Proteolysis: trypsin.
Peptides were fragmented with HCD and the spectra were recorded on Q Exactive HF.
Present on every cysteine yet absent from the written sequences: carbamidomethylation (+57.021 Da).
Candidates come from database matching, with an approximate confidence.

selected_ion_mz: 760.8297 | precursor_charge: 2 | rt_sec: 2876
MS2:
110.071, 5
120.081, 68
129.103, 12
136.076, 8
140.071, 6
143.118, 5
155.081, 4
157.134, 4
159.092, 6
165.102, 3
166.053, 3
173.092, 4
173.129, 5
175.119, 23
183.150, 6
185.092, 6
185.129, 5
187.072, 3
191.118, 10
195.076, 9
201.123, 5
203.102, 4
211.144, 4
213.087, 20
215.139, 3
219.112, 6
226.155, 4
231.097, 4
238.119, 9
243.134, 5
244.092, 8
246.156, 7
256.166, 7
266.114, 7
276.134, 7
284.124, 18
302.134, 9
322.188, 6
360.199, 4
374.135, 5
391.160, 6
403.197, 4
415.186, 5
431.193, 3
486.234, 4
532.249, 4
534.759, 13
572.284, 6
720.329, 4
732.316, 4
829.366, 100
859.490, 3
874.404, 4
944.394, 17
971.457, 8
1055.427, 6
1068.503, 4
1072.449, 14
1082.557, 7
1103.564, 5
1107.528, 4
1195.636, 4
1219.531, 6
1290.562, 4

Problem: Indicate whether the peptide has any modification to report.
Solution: The answer is no.

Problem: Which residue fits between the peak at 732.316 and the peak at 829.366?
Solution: Here the gap is 97.050, a match for proline (P) with its residue mass of 97.053.

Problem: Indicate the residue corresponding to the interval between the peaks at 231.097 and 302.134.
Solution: The residue matching the gap of 71.037 is alanine (A), residue mass 71.037.

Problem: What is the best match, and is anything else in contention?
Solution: ETAFQDPCSYFR (99%)

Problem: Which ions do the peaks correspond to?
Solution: 175.119: y1 | 322.188: y2 | 572.284: y4 | 732.316: y5 | 829.366: y6 | 415.186: y6++ | 944.394: y7 | 1072.449: y8 | 1219.531: y9 | 1290.562: y10 | 231.097: b2 | 302.134: b3 | 1055.427: y8-NH3 | 213.087: b2-H2O | 284.124: b3-H2O | 431.193: b4-H2O | 203.102: a2 | 155.081: internal TA-H2O | 173.092: internal TA | 191.118: internal AF-CO | 219.112: internal AF | 244.092: internal QD | 276.134: internal FQ | 391.160: internal FQD | 120.081: imm F | 136.076: imm Y

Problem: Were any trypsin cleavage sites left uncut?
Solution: No site was missed.

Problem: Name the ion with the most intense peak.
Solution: What appears at m/z 829.366 is y6, namely the last 6 residues (PCSYFR), charge 1+.

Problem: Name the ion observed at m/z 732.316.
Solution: The peak at m/z 732.316 comes from y5, that is, the last 5 residues (CSYFR), charge 1+.

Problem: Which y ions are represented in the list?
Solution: y1, y2, y4, y5, y6, y7, y8, y9 and y10.